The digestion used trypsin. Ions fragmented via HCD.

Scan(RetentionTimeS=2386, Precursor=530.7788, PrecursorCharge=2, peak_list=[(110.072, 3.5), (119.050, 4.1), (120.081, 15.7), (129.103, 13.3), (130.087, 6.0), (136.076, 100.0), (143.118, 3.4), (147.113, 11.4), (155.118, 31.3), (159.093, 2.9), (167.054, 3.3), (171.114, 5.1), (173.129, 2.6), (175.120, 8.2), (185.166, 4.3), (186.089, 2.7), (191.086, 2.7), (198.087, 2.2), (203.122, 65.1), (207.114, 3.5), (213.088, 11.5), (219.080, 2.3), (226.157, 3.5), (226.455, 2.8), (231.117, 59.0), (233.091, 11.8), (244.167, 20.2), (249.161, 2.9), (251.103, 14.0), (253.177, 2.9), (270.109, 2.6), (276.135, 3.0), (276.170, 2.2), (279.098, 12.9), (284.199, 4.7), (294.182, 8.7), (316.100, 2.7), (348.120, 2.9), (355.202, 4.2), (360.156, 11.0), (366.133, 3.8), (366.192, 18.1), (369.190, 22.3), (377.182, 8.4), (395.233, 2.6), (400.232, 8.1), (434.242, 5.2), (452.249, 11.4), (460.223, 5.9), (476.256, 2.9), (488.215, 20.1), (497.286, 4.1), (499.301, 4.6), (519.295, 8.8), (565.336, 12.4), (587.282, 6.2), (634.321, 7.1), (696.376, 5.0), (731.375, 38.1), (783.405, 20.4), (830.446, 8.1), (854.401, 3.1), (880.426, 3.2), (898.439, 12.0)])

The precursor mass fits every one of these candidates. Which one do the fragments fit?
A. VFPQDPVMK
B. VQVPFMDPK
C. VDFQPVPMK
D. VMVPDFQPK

VMVPDFQPK (D). How many b and y ions does each candidate match? 3 for A, 2 for B, 3 for C and 8 for D.

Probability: 99%
Ions assigned: 147.113 = y1 +K, 244.167 = y2 +P, 519.295 = y4 +FQ, 634.321 = y5 +D, 731.375 = y6 +P, 366.192 = y6(2+), 830.446 = y7 +V, 231.117 = b2 +VM, 129.103 = y1-H2O, 130.087 = y1-NH3, 226.157 = y2-H2O, 355.202 = y3-NH3, 203.122 = a2, 360.156 = int PDF, 488.215 = int PDFQ, 120.081 = Imm-F
Further peaks fit a co-eluting peptide: YDSMLGTFK/2 at m/z 531.25, with 279.098 = b2, 294.182 = y2, 366.133 = b3, 395.233 = y3, 452.249 = y4, 565.336 = y5, 696.376 = y6, 783.405 = y7, 898.439 = y8